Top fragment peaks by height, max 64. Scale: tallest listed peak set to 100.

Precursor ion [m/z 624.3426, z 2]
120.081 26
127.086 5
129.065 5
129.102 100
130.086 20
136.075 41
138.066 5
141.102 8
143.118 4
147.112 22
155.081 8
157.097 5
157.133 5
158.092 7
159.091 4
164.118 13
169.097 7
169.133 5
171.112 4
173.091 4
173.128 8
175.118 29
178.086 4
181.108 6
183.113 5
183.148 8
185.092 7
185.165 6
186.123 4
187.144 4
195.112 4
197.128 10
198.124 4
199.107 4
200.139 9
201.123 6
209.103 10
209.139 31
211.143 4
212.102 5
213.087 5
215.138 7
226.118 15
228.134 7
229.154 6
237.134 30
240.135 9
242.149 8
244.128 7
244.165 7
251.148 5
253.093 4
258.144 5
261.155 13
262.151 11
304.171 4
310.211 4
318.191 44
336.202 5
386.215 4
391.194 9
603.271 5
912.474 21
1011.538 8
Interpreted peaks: [(175.118, "y1 +R"), (262.151, "y2 +S"), (391.194, "y3 +E"), (603.271, "y5 +PD"), (912.474, "y8 +PIV"), (1011.538, "y9 +V"), (237.134, "b2 +HV"), (336.202, "b3 +V"), (158.092, "y1-NH3"), (318.191, "b3-H2O"), (209.139, "a2"), (310.211, "internal-VPI")]
Top hit: HVVPIVPDESR
Confidence in the match: probable
Other candidates: none found
Molecular formula: C55H90N16O17; Mass error: +2.9 ppm; Share of listed intensity explained: 29%

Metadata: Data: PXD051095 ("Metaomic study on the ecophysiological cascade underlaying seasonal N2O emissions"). Sample details: organism: wastewater treatment plant microbial community; extract: total protein, tryptic peptides. The digest was prepared with trypsin. Mass spectrometer: Q Exactive Plus. Fragmentation method: HCD.